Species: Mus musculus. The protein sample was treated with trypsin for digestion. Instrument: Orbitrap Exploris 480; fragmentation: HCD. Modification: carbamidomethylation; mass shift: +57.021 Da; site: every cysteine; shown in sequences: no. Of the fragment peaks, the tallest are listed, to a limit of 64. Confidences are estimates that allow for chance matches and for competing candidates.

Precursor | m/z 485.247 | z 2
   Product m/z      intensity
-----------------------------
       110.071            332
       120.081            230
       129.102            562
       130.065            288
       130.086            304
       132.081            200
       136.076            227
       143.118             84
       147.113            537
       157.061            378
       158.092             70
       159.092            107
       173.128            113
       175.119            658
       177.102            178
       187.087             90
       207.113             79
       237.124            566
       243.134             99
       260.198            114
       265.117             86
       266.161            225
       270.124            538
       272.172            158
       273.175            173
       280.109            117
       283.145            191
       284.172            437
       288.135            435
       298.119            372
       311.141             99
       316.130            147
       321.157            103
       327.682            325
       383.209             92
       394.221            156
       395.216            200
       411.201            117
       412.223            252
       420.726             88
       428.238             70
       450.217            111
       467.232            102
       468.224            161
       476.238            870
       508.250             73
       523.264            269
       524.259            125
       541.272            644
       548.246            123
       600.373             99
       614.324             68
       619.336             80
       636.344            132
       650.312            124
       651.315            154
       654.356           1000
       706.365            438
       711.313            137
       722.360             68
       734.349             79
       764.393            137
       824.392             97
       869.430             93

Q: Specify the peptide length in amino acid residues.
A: Its length is 7 residues.

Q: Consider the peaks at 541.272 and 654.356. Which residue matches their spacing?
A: A difference of 113.084 is observed; it matches leucine or isoleucine (L/I), residue mass 113.084.

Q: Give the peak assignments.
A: 110.071 -> imm. H; 129.102 -> y(1)-H2O; 130.086 -> y(1)-NH3; 147.113 -> y(1); 159.092 -> imm. W; 243.134 -> LE internal; 266.161 -> y(2)-H2O; 284.172 -> y(2); 288.135 -> a(2); 298.119 -> b(2)-H2O; 316.130 -> b(2); 327.682 -> y(5) 2+; 394.221 -> y(3)-H2O; 411.201 -> b(3)-H2O; 420.726 -> y(6) 2+; 476.238 -> parent-H2O 2+; 508.250 -> LEQH internal; 523.264 -> y(4)-H2O; 541.272 -> y(4); 636.344 -> y(5)-H2O; 654.356 -> y(5)

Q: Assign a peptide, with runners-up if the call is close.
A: EWLEQHK
Est. probability: 90%
Could also be: nothing close

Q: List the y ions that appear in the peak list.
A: y1, y2, y4, y5 and y6.

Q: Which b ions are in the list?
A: b2.

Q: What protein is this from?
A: ADP-ribose glycohydrolase MACROD1 (Macrod1, Q922B1), residues 287 to 293.

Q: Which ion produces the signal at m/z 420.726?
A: Peak m/z 420.726 -> y(6) 2+: the last 6 residues (WLEQHK), charge 2+.